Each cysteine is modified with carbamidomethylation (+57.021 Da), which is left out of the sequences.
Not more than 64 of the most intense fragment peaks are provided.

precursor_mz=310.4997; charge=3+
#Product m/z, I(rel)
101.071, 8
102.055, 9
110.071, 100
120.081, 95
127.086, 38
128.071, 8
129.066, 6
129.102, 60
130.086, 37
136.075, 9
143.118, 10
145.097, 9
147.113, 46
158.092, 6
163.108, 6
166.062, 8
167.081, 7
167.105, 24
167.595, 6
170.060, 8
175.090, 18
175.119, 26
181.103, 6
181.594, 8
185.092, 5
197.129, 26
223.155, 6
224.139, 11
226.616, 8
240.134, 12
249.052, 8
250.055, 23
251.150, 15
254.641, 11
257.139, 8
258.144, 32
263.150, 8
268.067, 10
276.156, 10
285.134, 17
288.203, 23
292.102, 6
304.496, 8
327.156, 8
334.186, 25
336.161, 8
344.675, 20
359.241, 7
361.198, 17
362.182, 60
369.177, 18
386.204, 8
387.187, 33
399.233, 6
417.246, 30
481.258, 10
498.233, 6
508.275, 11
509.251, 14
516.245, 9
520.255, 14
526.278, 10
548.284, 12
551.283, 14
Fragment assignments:
ion	m/z
a1	101.071
imm(E)	102.055
imm(H)	110.071
imm(F)	120.081
y1-H2O	129.102
y1-NH3	130.086
y1	147.113
b3-H2O^2	181.103
b3-NH3^2	181.594
int(LH-CO)	223.155
b2-H2O	224.139
int(LH)	251.150
int(HF-CO)	257.139
y2-H2O	258.144
y2	276.156
int(HF)	285.134
precursor-H2O^3	304.496
y5-NH3^2	336.161
y5^2	344.675
b3-H2O	361.198
b3-NH3	362.182
y3-H2O	386.204
y3-NH3	387.187
b4-NH3	509.251
b4	526.278
y4	551.283
Best hit: QLHFQEK
Match confidence: confident
Next best: none close
PTMs: none; Formula: C42H64N12O12; Precursor error: +0.6 ppm; Bond coverage: 5 of 6; From protein: SEC23-interacting protein (SEC23IP, Q9Y6Y8); Residues the ladder does not order: Q1-L2

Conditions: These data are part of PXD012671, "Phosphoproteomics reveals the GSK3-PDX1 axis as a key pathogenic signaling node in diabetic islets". Species listed for the study: Homo sapiens and Mus musculus. Sample details: material: pancreatic islets. The proteins underwent trypsin digestion. MS/MS on Q Exactive, fragmentation by HCD.